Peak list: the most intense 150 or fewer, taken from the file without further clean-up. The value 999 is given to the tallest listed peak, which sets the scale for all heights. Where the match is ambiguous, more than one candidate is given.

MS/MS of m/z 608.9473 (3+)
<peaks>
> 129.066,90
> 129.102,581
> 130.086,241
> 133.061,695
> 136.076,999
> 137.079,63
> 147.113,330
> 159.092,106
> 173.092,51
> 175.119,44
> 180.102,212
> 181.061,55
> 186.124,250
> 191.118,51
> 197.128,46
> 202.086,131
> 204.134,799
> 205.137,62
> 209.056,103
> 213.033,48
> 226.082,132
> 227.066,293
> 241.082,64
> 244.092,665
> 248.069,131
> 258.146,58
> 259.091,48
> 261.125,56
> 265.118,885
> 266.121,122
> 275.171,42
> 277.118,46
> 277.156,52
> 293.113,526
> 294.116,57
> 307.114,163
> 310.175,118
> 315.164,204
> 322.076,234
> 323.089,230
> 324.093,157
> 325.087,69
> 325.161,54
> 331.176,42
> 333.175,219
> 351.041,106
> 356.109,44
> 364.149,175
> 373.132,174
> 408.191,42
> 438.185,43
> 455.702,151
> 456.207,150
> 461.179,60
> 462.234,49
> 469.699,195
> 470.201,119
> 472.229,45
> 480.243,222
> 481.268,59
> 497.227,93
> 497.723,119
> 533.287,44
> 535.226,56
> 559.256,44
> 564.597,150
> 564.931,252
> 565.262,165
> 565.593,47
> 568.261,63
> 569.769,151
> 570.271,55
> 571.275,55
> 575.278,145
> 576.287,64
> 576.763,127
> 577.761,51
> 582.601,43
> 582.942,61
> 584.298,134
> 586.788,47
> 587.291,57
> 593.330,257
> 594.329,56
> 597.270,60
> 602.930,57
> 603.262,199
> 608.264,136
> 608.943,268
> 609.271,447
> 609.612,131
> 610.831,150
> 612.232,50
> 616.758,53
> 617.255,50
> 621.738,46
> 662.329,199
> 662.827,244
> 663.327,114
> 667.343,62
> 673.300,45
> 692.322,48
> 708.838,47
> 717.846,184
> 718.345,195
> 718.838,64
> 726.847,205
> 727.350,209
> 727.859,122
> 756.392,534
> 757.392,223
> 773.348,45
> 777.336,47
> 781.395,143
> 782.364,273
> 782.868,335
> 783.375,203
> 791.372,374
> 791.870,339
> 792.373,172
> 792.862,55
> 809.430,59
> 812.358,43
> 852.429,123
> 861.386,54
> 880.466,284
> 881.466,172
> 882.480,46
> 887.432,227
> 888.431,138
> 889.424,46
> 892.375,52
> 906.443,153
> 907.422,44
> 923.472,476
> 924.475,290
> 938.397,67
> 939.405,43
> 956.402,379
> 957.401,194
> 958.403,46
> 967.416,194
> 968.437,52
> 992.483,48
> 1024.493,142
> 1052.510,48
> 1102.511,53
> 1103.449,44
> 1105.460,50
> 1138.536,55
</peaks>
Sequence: DQEEGKNHMYLFEGK
Reliability: 99%
Elemental formula: C79H117N21O27S; Calculated mass: 1823.8148 Da; Error: +2.9 ppm; Residues whose order the peaks leave open: D1-Q2, G5-K6
Fragment ions:
129.10	y1-H2O
130.09	y1-NH3
136.08	Y immonium
137.08	Y immonium M+1
147.11	y1
186.12	y2-H2O
204.13	y2
205.14	y2 M+1
226.08	b2-H2O
227.07	b2-NH3
241.08	int. EE-H2O
244.09	b2
259.09	int. EE
277.12	int. FE
277.16	int. YL
315.16	y3-H2O
333.18	y3
356.11	b3-NH3
373.13	b3
408.19	int. MYL
462.23	y4-H2O
469.70	b8 2+
470.20	b8 2+ M+1
480.24	y4
535.23	b9 2+
569.77	y9 2+
570.27	y9 2+ M+1
593.33	y5
594.33	y5 M+1
603.26	prec-NH3 3+
608.94	prec 3+
616.76	b10 2+
617.26	b10 2+ M+1
662.33	y11 2+
662.83	y11 2+ M+1
663.33	y11 2+ M+2
673.30	b11 2+
717.85	y12-H2O 2+
718.35	y12-NH3 2+
726.85	y12 2+
727.35	y12 2+ M+1
756.39	y6
757.39	y6 M+1
782.36	y13-H2O 2+
782.87	y13-H2O 2+ M+1
783.38	y13-H2O 2+ M+2
791.37	y13 2+
791.87	y13 2+ M+1
792.37	y13 2+ M+2
887.43	y7
888.43	y7 M+1
938.40	b8
939.41	b8 M+1
1024.49	y8
1138.54	y9

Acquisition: The material is from Homo sapiens. Digestion enzyme: trypsin. The technique used to fragment the peptides was HCD.